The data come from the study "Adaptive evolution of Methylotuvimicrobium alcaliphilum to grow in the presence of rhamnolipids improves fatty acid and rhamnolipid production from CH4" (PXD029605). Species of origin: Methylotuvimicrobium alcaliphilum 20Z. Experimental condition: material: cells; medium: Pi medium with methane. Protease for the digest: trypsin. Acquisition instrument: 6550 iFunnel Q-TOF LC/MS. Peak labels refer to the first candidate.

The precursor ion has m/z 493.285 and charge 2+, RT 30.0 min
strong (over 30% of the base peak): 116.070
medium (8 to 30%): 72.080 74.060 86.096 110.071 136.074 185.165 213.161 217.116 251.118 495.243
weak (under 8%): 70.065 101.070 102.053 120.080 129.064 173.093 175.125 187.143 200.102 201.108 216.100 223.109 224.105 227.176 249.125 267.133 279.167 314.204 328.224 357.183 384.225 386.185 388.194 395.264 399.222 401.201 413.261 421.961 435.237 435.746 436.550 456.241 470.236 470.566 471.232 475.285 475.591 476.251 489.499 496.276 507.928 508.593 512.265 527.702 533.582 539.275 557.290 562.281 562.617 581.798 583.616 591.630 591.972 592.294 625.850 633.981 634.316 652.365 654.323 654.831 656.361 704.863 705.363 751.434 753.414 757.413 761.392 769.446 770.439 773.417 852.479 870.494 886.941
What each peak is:
116.070	y1
217.116	y2
773.417	y8
213.161	b2
314.204	b3
656.361	b7
769.446	b8
870.494	b9
395.264	b4-18
751.434	b8-18
852.479	b9-18
185.165	a2
401.201	EGLT internal
70.065	Imm-P
72.080	Imm-V
74.060	Imm-T
86.096	Imm-L/I
Candidate sequences: {"VITVGEGLTP": 0.90}
Modified residues: none | Chemical formula: C44H76N10O15 | Calculated mass: 984.5492 Da | Bonds covered: 5 of 9 | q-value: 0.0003 | Protein: Pyruvate kinase (pykA, G4T2L7) | Position in protein: 472-481 | Taxon: Methylotuvimicrobium alcaliphilum | Neutral mass: 984.555 Da